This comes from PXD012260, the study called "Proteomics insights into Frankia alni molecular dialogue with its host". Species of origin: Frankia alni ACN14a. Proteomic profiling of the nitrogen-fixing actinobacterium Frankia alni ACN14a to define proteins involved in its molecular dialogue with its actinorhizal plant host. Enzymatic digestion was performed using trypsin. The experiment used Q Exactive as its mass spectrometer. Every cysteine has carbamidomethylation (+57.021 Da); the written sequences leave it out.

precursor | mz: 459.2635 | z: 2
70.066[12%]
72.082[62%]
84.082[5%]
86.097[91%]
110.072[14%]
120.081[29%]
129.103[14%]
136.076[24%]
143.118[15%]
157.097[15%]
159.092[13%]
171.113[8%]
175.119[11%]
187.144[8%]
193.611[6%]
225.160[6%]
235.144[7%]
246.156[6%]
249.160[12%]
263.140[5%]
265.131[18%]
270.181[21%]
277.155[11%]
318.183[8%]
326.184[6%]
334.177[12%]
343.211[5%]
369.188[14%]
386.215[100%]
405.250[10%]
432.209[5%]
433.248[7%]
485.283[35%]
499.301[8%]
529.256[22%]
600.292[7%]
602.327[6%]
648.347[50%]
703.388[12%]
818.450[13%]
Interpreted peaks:
| m/z | ion |
|---|---|
| 70.066 | Imm-P |
| 72.082 | Imm-V |
| 86.097 | Imm-L/I |
| 129.103 | a2 |
| 136.076 | Imm-Y |
| 143.118 | int(GL-CO) |
| 157.097 | b2 |
| 171.113 | int(GL) |
| 175.119 | y1 |
| 193.611 | y4^2 |
| 235.144 | int(YV-CO) |
| 249.160 | int(LY-CO) |
| 263.140 | int(YV) |
| 270.181 | b3 |
| 277.155 | int(LY) |
| 334.177 | int(GLY) |
| 369.188 | y4-NH3 |
| 386.215 | y4 |
| 405.250 | a4 |
| 433.248 | b4 |
| 485.283 | y5 |
| 648.347 | y6 |
| 818.450 | y8 |
Call: VGLYVPGGR
Chance of being right: 99%
Modified residues: none
Elemental formula: C42H68N12O11
Mass error: -0.7 ppm
Share of listed intensity explained: 76%
Protein match: Histidinol dehydrogenase (hisD, Q0RFU6)
Protein's organism: Frankia alni
Neutral mass: 916.512 Da
Stretches of unproven order: P6-G8